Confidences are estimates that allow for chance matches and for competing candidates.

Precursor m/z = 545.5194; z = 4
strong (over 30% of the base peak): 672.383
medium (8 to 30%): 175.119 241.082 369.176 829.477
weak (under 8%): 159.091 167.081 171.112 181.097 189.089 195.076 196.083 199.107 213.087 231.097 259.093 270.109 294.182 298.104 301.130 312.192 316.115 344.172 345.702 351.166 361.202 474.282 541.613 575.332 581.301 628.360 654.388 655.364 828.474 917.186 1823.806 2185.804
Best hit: C[Carbamidomethyl]LTVEEEVPMFGLEAIWR (toss-up, 60%)
Measured neutral mass: 2178.048 Da
Ion assignments: y1 175.119 | y2 361.202 | y3 474.282 | y2-NH3 344.172 | immonium W 159.091

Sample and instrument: The sample was obtained from Mus musculus. Sample details: material: heart mitochondria; extract: digitonin, BN-PAGE gel slices. enzyme=trypsin. MS used: Q Exactive. Fragment m/z values are singly charged equivalents where a charge could be assigned, and as recorded otherwise.